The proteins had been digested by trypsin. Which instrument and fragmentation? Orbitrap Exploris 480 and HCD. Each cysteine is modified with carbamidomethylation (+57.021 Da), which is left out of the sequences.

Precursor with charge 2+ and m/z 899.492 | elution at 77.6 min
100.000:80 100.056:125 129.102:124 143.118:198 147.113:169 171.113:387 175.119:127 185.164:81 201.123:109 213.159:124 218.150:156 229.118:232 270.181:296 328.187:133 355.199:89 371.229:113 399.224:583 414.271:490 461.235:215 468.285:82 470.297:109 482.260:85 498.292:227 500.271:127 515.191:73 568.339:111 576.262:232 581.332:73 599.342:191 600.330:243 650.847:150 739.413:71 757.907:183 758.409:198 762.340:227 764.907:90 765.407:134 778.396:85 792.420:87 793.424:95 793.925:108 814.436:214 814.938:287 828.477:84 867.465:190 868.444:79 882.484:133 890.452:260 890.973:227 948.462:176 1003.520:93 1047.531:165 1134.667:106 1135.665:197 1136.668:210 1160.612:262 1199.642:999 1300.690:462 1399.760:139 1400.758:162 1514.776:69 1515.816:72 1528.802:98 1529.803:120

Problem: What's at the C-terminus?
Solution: Lysine (K)

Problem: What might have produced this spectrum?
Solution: AVVEVTPVLKWDGGEAK
Assignment confidence: 0.99
Other contenders: none in contention

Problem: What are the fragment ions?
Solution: y1-H2O (129.10); a2 (143.12); y1 (147.11); b2 (171.11); int VL-CO (185.16); y2-NH3 (201.12); int VL (213.16); y2 (218.15); int VE (229.12); b3 (270.18); int VVE (328.19); a4 (371.23); b4 (399.22); y5 (461.24); a5 (470.30); b5 (498.29); y6 (576.26); b6-H2O (581.33); b6 (599.34); y11++ (600.33); y12++ (650.85); int PVLKWD (739.41); y7 (762.34); y14++ (764.91); y14++ M+1 (765.41); y15++ (814.44); y15++ M+1 (814.94); precursor-NH3++ (890.97); y9 (1003.52); y11 (1199.64); y12 (1300.69); y13 (1399.76); y13 M+1 (1400.76); y14 (1528.80); y14 M+1 (1529.80)

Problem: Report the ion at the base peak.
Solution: That's y11 at m/z 1199.642, in other words the last 11 residues (PVLKWDGGEAK), charge 1+.

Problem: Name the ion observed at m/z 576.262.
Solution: It is y6 at m/z 576.262: the last 6 residues (DGGEAK), charge 1+.